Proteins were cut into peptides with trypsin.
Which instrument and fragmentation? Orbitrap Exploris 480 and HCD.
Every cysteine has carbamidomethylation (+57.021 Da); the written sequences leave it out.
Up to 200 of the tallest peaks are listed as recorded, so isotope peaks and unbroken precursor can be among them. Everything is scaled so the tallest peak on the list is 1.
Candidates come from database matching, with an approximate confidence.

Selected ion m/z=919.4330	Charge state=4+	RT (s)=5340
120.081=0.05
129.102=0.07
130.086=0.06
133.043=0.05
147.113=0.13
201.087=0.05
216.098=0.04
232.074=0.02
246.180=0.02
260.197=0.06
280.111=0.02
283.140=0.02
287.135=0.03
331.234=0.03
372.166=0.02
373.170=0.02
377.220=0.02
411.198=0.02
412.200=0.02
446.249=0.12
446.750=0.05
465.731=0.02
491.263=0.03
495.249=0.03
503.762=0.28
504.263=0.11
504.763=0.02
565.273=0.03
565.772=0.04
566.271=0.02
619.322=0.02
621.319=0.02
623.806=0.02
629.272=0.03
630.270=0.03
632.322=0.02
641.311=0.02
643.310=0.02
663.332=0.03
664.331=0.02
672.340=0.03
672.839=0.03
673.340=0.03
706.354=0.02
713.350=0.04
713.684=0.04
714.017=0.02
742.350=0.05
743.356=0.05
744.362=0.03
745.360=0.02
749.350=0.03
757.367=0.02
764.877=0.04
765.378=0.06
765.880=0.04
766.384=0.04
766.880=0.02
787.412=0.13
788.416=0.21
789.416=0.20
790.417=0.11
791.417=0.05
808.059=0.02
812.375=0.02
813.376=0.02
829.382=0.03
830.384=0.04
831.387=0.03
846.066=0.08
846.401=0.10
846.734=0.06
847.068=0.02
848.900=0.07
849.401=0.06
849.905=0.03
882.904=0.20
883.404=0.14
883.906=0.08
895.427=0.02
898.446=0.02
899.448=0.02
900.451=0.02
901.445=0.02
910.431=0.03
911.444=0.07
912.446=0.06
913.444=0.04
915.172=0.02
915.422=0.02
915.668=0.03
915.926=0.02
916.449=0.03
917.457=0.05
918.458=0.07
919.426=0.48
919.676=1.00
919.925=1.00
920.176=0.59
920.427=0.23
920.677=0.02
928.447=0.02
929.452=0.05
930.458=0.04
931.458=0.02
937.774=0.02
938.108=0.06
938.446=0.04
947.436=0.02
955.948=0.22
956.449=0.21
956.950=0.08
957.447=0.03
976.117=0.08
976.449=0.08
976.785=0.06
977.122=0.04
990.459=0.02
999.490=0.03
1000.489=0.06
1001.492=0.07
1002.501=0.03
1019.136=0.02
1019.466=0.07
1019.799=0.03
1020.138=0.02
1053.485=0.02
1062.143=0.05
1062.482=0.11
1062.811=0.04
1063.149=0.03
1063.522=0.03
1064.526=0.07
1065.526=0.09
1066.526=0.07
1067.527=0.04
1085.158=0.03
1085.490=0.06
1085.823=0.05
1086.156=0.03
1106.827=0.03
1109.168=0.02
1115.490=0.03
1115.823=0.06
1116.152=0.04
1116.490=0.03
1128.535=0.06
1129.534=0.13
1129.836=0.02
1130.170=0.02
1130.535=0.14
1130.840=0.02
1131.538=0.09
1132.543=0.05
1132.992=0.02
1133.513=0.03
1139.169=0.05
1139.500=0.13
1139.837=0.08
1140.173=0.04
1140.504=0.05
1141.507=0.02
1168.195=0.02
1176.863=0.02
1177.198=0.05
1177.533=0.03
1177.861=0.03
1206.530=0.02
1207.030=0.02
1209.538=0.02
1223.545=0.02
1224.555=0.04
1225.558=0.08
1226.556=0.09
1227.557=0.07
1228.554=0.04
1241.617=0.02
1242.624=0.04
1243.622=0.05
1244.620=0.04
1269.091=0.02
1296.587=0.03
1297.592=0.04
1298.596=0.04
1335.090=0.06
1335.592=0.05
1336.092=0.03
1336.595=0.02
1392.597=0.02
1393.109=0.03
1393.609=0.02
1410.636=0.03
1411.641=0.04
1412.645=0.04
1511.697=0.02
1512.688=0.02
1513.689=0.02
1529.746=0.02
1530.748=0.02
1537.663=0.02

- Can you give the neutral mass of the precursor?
  3673.703 Da, where the mass equals 4 times (m/z − 1.00728).

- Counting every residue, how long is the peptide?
  Residue count: 30.

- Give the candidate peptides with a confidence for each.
  VRHRLNDDWAFGNDVDARPWDFQDEECALK (fairly high)

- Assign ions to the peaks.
  120.081 (b2-NH3^2); 129.102 (y1-H2O); 130.086 (y1-NH3); 133.043 (imm C(cam)); 147.113 (y1); 260.197 (y2); 331.234 (y3); 446.249 (b7^2); 446.750 (b7^2 isotope); 491.263 (y4); 495.249 (b8-NH3^2); 503.762 (b8^2); 504.263 (b8^2 isotope); 504.763 (b8^2 2nd isotope); 623.806 (b10-NH3^2); 632.322 (b10^2); 713.350 (b18^3); 713.684 (b18^3 isotope); 714.017 (b18^3 2nd isotope); 749.350 (y6); 846.066 (b21^3); 846.401 (b21^3 isotope); 846.734 (b21^3 2nd isotope); 847.068 (b21^3 3rd isotope); 848.900 (b14^2); 849.401 (b14^2 isotope); 849.905 (b14^2 2nd isotope); 882.904 (y14^2); 883.404 (y14^2 isotope); 883.906 (y14^2 2nd isotope); 915.172 (prec-NH3^4); 915.422 (prec-NH3^4 isotope); 915.668 (prec-NH3^4 2nd isotope); 915.926 (prec-NH3^4 3rd isotope); 919.426 (prec^4); 919.676 (prec^4 isotope); 919.925 (prec^4 2nd isotope); 920.176 (prec^4 3rd isotope); 937.774 (b23^3); 938.108 (b23^3 isotope); 938.446 (b23^3 2nd isotope); 947.436 (b16-NH3^2); 955.948 (b16^2); 956.449 (b16^2 isotope); 956.950 (b16^2 2nd isotope); 957.447 (b16^2 3rd isotope); 976.117 (b24^3); 976.449 (b24^3 isotope); 976.785 (b24^3 2nd isotope); 977.122 (b24^3 3rd isotope); 1019.136 (b25^3); 1019.466 (b25^3 isotope); 1019.799 (b25^3 2nd isotope); 1020.138 (b25^3 3rd isotope); 1062.143 (b26^3); 1062.482 (b26^3 isotope); 1062.811 (b26^3 2nd isotope); 1063.149 (b26^3 3rd isotope); 1115.490 (b27^3); 1115.823 (b27^3 isotope); 1116.152 (b27^3 2nd isotope); 1116.490 (b27^3 3rd isotope); 1132.992 (y19^2); 1139.169 (b28^3); 1139.500 (y9); 1140.504 (y9 isotope); 1141.507 (y9 2nd isotope); 1176.863 (b29^3); 1177.198 (b29^3 isotope); 1177.533 (b29^3 2nd isotope); 1177.861 (b29^3 3rd isotope); 1206.530 (y20^2); 1207.030 (y20^2 isotope); 1225.558 (prec^3); 1335.090 (y22^2); 1335.592 (y22^2 isotope); 1336.092 (y22^2 2nd isotope); 1336.595 (y22^2 3rd isotope); 1392.597 (y23^2); 1393.109 (y23^2 isotope); 1393.609 (y23^2 2nd isotope); 1537.663 (y12)

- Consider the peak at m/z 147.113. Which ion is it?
  That peak, m/z 147.113, is y1: the last residue (K), charge 1+.